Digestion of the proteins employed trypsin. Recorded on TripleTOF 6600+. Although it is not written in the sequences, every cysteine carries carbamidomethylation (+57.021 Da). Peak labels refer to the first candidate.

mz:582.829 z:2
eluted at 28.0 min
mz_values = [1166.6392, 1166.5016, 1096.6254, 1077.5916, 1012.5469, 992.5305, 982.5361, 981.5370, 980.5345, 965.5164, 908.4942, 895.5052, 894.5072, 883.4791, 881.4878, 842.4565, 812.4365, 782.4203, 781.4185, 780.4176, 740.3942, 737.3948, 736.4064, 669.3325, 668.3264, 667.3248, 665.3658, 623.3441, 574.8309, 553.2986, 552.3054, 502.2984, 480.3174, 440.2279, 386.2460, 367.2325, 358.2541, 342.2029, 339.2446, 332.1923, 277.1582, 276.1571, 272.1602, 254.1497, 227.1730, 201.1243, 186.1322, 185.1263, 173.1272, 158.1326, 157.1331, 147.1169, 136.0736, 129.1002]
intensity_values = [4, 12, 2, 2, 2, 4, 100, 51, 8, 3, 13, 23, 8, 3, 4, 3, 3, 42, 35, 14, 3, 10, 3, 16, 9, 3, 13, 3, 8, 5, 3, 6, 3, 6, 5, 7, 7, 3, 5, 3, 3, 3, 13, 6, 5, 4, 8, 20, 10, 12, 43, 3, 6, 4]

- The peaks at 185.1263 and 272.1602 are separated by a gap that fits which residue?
  Observed 87.0339, residue mass 87.0320, matched to serine (S).

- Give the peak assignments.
  157.1331 a2 | 185.1263 b2 | 254.1497 b3-H2O | 272.1602 b3 | 276.1571 y2 | 342.2029 IID internal | 367.2325 b4-H2O | 480.3174 b5-H2O | 552.3054 y4 | 780.4176 y6 | 980.5345 y8

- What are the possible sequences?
  ALSIIDLYEK
Certainty: firm

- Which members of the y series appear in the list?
  y2, y4, y6 and y8.

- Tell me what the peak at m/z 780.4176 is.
  At m/z 780.4176 the ion is y6, which denotes the last 6 residues (IDLYEK), charge 1+.

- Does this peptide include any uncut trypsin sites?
  No missed sites.

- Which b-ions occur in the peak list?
  b2 and b3.